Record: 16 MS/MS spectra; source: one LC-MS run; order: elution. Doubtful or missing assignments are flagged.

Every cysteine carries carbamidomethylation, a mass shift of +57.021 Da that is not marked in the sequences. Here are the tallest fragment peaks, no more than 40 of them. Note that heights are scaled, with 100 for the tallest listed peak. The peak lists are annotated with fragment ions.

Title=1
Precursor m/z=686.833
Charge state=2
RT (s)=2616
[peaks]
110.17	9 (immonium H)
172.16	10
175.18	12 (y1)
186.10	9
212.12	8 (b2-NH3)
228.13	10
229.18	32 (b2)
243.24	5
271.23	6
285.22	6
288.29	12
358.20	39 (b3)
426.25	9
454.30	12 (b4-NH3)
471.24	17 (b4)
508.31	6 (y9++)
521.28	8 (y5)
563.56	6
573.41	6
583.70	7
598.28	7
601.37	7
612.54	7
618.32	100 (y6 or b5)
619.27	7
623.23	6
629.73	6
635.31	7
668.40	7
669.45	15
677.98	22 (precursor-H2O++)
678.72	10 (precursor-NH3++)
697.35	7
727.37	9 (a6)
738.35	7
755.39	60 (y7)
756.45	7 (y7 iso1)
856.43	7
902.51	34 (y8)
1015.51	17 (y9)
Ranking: {"NNELFHPTGSTR": "99%"}
Intensity explained: 70% | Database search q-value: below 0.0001 | Precursor neutral mass: 1371.651 Da

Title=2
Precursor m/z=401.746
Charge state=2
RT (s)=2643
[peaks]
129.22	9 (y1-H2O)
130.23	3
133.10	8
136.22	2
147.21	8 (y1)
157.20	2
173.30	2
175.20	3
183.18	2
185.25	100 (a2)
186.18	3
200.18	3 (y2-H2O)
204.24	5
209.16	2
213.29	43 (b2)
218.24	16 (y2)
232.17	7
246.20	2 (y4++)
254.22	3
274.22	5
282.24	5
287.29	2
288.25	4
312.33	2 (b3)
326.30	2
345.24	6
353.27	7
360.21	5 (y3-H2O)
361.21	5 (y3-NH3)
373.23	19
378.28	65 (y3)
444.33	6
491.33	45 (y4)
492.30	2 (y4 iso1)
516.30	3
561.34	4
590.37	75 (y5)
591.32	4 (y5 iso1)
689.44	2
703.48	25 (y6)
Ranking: {"VLVICAK": "99%"}
Intensity explained: 79% | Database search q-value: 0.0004 | Precursor neutral mass: 801.477 Da

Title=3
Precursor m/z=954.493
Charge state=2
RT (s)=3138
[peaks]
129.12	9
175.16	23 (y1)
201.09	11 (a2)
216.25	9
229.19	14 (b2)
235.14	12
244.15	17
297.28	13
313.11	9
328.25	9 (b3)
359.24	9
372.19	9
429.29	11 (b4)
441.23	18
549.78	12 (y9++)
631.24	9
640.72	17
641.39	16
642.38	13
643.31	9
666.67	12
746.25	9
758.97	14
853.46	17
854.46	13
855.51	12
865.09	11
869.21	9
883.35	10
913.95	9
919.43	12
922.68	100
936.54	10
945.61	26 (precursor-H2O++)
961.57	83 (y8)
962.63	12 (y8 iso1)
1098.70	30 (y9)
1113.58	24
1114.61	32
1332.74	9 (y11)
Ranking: {"DLVTM[Oxidation]PHHPYTQALIR": "90%"}
Intensity explained: 34% | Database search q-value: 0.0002 | Precursor neutral mass: 1906.971 Da

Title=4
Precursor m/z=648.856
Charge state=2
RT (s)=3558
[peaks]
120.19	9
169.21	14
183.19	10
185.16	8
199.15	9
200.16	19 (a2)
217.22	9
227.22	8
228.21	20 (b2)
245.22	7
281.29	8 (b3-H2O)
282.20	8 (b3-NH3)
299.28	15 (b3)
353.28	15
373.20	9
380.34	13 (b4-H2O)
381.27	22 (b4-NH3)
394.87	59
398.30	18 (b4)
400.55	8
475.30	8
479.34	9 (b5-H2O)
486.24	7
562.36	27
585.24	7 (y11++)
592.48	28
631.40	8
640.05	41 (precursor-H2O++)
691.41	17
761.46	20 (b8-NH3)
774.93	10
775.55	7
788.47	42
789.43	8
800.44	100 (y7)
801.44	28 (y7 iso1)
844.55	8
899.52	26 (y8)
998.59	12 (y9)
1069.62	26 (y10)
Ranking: {"QVAVVPSPTWGR": "90%"}
Intensity explained: 54% | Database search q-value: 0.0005 | Precursor neutral mass: 1295.697 Da

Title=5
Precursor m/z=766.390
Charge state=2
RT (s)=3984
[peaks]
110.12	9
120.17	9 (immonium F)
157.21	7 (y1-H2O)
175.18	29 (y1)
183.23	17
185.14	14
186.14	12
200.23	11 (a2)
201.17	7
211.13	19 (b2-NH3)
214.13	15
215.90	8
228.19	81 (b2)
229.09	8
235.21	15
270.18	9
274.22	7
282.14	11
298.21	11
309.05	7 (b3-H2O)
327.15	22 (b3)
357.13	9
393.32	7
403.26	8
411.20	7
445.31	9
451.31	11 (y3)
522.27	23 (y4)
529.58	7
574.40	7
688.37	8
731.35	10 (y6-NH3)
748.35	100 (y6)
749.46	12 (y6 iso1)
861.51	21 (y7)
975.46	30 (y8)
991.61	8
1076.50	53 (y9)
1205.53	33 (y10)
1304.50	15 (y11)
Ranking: {"LNVETNLPEAFER": "99%"}
Intensity explained: 70% | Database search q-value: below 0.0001 | Precursor neutral mass: 1530.765 Da

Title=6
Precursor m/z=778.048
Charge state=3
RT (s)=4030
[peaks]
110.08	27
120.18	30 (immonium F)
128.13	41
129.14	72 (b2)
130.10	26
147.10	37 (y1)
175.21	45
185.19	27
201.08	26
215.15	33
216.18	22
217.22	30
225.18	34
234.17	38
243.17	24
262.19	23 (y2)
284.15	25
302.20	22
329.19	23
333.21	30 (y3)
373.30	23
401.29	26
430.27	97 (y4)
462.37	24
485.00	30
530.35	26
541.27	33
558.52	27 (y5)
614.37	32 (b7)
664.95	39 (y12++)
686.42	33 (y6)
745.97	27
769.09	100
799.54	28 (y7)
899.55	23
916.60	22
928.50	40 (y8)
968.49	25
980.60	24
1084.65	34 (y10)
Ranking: {"GAEEGAVTSTTPFGVELQQPADK": "99%"}
Intensity explained: 39% | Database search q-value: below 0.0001 | Precursor neutral mass: 2331.122 Da

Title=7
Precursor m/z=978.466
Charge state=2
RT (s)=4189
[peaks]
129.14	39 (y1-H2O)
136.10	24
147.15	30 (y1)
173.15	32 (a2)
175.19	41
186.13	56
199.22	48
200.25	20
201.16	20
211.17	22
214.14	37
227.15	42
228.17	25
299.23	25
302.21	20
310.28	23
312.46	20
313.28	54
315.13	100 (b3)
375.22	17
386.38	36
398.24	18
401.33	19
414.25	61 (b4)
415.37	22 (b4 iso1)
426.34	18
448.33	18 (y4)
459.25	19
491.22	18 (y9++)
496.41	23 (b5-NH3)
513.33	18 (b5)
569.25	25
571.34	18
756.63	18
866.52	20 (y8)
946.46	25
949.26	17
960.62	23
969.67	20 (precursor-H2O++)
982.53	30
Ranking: {"TVNVVVTDM[Oxidation]DGTFLDDAK": "90%"}
Intensity explained: 35% | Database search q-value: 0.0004 | Precursor neutral mass: 1954.917 Da

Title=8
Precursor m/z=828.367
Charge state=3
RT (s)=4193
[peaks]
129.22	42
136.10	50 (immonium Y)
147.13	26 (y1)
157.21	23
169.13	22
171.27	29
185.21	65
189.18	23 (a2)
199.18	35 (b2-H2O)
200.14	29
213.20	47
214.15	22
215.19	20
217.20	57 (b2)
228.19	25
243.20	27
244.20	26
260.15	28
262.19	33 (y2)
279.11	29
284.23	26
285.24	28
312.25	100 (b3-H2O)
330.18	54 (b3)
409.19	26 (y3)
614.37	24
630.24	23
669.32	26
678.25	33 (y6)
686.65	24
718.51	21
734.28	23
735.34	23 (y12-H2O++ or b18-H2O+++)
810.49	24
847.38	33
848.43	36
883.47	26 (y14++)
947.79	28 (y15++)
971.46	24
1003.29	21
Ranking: {"DTLMQEYDDKWHQDGLVM[Oxidation]DK": "90%"}
Intensity explained: 40% | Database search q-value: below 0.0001 | Precursor neutral mass: 2482.079 Da

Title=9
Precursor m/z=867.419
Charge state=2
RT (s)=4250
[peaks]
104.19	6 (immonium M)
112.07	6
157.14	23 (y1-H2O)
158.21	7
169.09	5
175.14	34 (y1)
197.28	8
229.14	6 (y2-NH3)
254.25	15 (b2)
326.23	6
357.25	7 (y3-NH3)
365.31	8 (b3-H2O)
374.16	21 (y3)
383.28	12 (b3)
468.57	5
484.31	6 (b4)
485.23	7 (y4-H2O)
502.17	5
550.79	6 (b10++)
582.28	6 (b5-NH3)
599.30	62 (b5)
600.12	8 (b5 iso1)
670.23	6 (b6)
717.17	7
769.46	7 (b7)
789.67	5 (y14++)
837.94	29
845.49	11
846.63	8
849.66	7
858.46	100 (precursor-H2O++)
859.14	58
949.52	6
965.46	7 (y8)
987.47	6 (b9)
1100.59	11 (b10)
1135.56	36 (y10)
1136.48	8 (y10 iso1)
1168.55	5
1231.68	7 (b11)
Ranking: {"RPETDAVSMLMEQAR": "99%"}
Intensity explained: 71% | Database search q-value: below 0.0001 | Precursor neutral mass: 1732.823 Da

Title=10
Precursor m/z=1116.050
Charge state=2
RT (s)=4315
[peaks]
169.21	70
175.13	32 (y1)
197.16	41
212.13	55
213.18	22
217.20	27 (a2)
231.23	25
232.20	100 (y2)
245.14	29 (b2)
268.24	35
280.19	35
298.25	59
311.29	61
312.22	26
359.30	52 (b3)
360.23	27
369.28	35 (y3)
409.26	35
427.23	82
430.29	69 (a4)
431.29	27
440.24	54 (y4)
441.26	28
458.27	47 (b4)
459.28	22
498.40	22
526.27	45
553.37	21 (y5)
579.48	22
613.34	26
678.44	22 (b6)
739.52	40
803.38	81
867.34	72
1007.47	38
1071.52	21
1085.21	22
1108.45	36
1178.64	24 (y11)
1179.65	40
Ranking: {"FPNVYGIDM[Oxidation]PTANELIAHGR": "99%"}
Intensity explained: 31% | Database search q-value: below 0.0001 | Precursor neutral mass: 2230.085 Da

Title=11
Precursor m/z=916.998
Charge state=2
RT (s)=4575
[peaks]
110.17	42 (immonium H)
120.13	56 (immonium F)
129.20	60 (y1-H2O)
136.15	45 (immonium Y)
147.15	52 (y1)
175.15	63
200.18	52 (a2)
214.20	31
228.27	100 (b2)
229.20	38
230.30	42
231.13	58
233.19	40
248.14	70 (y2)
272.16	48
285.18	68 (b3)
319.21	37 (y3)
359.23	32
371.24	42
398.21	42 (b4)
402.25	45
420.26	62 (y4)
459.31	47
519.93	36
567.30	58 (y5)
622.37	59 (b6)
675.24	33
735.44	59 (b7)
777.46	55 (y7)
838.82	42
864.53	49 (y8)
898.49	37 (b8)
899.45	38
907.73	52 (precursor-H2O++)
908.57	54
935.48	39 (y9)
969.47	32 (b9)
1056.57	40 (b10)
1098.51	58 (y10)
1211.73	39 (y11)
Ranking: {"NLGISHLYASPIFTATK": "99%"}
Intensity explained: 65% | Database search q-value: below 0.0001 | Precursor neutral mass: 1831.981 Da

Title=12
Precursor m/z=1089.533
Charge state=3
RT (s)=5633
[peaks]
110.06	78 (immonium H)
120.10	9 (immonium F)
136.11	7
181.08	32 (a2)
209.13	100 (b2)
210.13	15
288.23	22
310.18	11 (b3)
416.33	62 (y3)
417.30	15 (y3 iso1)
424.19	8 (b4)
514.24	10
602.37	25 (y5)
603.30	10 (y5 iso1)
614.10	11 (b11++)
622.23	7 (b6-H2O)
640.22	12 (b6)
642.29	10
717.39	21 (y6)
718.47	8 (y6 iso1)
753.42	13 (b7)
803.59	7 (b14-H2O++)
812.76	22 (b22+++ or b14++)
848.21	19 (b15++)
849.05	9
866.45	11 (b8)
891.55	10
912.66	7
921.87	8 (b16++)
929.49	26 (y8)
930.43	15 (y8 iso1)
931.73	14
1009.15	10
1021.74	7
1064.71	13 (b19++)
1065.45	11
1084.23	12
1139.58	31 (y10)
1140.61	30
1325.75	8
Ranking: {"HATNSELLCEAFLHAFTGQPLPDDADLRK": "99%"}
Intensity explained: 76% | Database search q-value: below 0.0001 | Precursor neutral mass: 3265.577 Da

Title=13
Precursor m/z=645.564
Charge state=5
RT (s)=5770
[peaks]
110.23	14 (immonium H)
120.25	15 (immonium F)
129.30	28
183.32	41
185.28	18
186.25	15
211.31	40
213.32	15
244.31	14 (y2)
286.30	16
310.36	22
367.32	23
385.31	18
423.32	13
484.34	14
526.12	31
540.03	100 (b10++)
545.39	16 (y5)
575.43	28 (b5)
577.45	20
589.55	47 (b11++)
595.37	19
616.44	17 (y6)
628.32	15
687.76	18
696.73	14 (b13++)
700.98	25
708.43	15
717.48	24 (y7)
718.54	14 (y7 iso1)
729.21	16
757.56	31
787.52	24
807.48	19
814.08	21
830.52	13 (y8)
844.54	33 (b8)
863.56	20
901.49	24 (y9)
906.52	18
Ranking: {"KLGEFIGVPHVLTTTSGSSANLLALTALTSPK": "90%"}
Intensity explained: 40% | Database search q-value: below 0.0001 | Precursor neutral mass: 3222.784 Da

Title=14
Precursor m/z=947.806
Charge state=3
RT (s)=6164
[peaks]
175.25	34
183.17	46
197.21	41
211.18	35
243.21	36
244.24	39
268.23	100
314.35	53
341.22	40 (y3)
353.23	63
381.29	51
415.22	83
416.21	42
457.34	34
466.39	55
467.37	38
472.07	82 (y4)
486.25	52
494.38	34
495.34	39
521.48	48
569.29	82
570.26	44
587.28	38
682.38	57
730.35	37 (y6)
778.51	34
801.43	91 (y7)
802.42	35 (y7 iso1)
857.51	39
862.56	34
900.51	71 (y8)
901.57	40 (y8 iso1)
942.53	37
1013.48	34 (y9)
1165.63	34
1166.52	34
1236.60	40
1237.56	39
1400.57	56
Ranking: {"LGAM[Oxidation]VTINQVIDQETAQLVAEEMGHK": "60%"}
Precursor neutral mass: 2840.396 Da

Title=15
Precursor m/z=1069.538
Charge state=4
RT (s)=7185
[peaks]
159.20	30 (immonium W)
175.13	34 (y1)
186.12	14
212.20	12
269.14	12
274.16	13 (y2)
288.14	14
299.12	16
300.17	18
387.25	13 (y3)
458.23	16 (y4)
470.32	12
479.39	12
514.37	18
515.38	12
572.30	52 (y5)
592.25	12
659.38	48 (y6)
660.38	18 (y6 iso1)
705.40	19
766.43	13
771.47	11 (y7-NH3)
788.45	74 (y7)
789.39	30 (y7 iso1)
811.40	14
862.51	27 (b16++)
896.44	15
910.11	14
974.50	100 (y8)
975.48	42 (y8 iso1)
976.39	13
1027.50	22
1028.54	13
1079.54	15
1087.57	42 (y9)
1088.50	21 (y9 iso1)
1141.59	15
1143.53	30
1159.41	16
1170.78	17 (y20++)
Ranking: {"YGVNQDADYLAMNPNGLVPLLKDDETDLLLWESNAIVR": "75%", "FGVNQDADYLAM[Oxidation]NPNGLVPLLKDDETDLLLWESNAIVR": "15%"}
Precursor neutral mass: 4274.123 Da

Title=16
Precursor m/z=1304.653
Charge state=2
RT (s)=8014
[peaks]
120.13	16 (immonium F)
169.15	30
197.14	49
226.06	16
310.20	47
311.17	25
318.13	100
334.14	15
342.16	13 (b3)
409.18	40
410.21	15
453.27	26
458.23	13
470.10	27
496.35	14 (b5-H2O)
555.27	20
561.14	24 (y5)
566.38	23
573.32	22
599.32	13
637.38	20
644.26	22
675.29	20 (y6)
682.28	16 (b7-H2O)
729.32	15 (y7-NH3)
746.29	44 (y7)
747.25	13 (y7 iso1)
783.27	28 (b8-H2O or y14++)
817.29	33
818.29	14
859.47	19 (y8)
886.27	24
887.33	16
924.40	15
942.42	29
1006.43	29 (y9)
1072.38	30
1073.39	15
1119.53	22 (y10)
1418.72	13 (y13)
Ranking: {"LDIATGETIEFAEVLM[Oxidation]IANGEEVK": "90%"}
Intensity explained: 29% | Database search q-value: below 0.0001 | Precursor neutral mass: 2607.291 Da

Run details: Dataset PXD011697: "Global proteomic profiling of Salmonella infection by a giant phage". Digest: trypsin. Recorded on Orbitrap Fusion Lumos. Fragments were measured at unit resolution, so match them within 0.5 m/z.